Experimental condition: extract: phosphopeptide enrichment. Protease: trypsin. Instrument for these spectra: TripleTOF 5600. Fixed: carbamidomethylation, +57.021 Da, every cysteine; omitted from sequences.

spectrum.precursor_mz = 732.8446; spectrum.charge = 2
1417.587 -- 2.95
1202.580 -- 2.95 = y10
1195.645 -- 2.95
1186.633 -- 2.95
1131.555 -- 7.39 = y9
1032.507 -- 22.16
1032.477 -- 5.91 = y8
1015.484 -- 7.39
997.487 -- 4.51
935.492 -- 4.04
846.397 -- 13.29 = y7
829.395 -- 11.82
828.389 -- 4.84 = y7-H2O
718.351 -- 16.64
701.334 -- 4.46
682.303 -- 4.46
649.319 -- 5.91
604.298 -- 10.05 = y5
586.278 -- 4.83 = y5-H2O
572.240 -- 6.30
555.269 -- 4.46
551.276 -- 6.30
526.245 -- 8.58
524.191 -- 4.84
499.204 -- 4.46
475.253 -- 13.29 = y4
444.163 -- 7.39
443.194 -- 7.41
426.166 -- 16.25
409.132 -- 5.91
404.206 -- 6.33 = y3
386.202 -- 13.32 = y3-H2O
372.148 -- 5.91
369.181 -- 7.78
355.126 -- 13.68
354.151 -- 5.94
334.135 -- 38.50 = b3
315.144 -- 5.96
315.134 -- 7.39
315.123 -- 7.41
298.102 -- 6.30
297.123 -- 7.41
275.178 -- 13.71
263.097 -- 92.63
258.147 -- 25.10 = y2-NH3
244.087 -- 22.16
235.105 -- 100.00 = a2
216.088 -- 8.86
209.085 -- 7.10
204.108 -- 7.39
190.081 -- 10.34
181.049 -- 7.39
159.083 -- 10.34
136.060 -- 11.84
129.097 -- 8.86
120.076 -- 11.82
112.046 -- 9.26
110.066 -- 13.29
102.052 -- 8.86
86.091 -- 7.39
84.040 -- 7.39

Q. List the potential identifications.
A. DFAVWQNEAEQK (prob. 99%)

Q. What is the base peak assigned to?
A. That peak, m/z 235.105, is a2: the first 2 residues (DF), charge 1+, minus CO.